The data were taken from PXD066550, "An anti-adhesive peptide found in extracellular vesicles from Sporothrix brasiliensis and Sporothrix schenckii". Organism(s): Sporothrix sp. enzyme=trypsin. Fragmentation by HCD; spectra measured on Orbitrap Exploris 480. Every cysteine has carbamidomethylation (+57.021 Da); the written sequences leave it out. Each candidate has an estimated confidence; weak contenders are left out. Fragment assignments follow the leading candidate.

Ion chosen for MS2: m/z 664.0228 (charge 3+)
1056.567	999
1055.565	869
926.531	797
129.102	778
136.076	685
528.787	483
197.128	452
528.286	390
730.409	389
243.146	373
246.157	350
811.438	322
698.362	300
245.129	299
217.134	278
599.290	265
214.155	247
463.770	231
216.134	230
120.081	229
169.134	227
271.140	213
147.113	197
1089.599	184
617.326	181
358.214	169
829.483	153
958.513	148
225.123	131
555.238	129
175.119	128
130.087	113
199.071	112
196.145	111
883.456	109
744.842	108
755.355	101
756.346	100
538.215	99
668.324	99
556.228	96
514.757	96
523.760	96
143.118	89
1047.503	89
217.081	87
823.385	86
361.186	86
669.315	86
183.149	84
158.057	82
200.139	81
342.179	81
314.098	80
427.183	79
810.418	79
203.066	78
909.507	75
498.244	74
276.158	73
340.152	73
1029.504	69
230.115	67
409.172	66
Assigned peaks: 129.10 y1-H2O+, 130.09 y1-NH3+, 136.08 imm(Y), 147.11 y1+, 214.16 a2+, 225.12 b2-NH3+, 276.16 y2+, 340.15 b3-NH3+, 342.18 internal-LNN, 427.18 b4-NH3+, 463.77 y8++, 523.76 b9-H2O++, 555.24 b5-H2O+, 556.23 b5-NH3+, 617.33 y5+, 668.32 b6-H2O+, 669.32 b6-NH3+, 730.41 y6+, 755.36 b7-H2O+, 756.35 b7-NH3+, 829.48 y7+, 883.46 b8-H2O+, 909.51 y8-NH3+, 926.53 y8+, 1047.50 b9-NH3+, 1089.60 y9+
Match: QLDSELSKYPVLNNLEK 0.90
Mods: none | Precursor mass error: +2.4 ppm | Matched intensity: 39%